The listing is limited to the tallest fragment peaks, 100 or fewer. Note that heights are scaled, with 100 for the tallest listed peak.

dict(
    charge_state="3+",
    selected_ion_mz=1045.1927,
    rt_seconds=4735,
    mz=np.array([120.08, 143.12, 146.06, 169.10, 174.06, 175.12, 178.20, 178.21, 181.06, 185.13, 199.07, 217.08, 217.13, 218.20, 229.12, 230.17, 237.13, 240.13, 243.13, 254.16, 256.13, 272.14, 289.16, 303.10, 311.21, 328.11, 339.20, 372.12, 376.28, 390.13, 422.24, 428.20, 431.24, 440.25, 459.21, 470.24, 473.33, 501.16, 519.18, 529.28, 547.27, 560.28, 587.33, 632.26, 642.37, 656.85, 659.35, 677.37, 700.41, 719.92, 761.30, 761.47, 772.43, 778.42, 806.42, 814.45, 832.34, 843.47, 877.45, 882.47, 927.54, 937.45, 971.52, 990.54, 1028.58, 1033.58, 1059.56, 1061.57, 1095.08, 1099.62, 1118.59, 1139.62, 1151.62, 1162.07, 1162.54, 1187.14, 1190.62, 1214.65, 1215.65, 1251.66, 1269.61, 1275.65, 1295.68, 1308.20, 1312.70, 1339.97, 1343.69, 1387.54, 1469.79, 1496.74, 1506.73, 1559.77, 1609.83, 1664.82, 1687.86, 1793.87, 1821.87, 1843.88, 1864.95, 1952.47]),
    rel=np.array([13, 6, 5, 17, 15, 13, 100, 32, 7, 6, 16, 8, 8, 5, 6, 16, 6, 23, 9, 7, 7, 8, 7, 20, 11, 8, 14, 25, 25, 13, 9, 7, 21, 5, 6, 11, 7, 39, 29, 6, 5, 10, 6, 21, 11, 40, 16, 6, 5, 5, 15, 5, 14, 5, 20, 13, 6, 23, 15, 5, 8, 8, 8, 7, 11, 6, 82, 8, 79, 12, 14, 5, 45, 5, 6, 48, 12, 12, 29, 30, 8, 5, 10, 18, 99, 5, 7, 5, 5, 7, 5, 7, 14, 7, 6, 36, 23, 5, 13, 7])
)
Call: (ac)-MESELEALAPRPASPAEPPFQALVEAAGGR (99%)
PTMs: acetylation on the N-terminus; Intensity explained: 65%; Cleavages seen: 22 of 29; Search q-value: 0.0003
Peak identities: {"1312.70": "y13", "1059.56": "y21++", "1095.08": "y22++", "1187.14": "y24++", "1151.62": "y23++", "656.85": "y13++", "501.16": "b4-H2O", "1793.87": "a17", "1251.66": "y25++", "519.18": "b4", "1215.65": "y12", "372.12": "b3-H2O", "843.47": "y9", "1821.87": "b17", "431.24": "y5", "632.26": "b5", "303.10": "b2", "1308.20": "y26++", "169.10": "int AP", "199.07": "int ES-H2O", "659.35": "y7", "761.30": "b6", "174.06": "b1", "1609.83": "y16", "772.43": "y8", "1118.59": "y11", "1864.95": "y19", "390.13": "b3", "120.08": "Imm-F", "175.12": "y1", "470.24": "int PPFQ", "560.28": "y6", "1295.68": "y13-NH3", "243.13": "int EL", "422.24": "y9++", "971.52": "y10", "272.14": "y3-NH3", "217.08": "int ES", "1269.61": "b11", "289.16": "y3", "256.13": "int PAS", "254.16": "int PR", "832.34": "b7", "229.12": "int VE", "459.21": "int ESEL", "185.13": "int AL", "1506.73": "b14-H2O", "146.06": "a1"}

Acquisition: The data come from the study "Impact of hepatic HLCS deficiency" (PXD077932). The material is from Mus musculus. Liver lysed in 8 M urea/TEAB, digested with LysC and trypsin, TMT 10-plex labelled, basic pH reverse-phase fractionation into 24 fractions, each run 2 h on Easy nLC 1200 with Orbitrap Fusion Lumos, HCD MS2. Sample conditions: run type: fraction series; material: liver; genotype: Hlcs floxed; time: 24 h fasted; tmt mix: eGFP-injected control and iCre-injected Hlcs liver knockout; fraction: 15. Protease for the digest: trypsin. The mass spectrometer used was Orbitrap Fusion Lumos, with HCD as the fragmentation method.